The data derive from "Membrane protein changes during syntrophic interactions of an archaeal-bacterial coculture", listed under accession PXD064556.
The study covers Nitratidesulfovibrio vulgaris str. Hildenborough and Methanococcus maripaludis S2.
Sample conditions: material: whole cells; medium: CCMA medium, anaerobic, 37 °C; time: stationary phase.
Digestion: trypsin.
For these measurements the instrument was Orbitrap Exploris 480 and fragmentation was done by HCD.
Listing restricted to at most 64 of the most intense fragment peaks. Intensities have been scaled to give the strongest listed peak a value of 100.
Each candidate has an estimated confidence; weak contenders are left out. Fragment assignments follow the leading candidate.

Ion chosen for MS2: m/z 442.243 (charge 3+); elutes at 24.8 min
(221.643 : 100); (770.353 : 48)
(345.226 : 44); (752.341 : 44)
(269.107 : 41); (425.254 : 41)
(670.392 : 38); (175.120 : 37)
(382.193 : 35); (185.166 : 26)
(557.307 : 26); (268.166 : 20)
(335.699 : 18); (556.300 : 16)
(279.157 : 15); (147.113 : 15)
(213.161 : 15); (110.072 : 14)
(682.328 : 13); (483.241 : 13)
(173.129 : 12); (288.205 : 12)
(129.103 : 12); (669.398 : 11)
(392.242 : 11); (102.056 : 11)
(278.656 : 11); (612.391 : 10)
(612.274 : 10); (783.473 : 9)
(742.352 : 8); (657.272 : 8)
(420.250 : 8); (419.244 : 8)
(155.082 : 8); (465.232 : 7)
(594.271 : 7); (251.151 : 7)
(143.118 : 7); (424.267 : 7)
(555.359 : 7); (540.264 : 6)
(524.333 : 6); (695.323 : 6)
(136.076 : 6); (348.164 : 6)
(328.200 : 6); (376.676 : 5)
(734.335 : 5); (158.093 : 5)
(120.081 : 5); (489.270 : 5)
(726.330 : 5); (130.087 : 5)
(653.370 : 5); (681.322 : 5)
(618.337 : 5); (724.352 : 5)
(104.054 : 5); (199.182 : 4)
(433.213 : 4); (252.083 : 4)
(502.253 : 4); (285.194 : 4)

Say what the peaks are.
175.120 y1
288.205 y2
345.226 y3
221.643 y4^2+
555.359 y5
612.391 y6
269.107 b2
382.193 b3
483.241 b4
770.353 b7
158.093 y1-NH3
328.200 y3-NH3
424.267 y4-H2O
425.254 y4-NH3
465.232 b4-H2O
594.271 b5-H2O
695.323 b6-H2O
348.164 b6-H2O^2+
752.341 b7-H2O
376.676 b7-H2O^2+
433.213 b8-H2O^2+
155.082 PG internal
251.151 HI internal
268.166 GLP internal
102.056 immonium E
104.054 immonium M
110.072 immonium H

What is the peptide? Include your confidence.
MHITETGLPGLR
Confidence: 0.99

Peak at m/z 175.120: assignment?
The peak at m/z 175.120 is the ion y1, which here means the last residue (R), charge 1+.

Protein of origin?
dTDP-4-dehydrorhamnose 3,5-epimerase (rfbC, Q72E80, Nitratidesulfovibrio vulgaris), residues 1 to 12.

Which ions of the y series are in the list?
y1, y2, y3, y4, y5 and y6.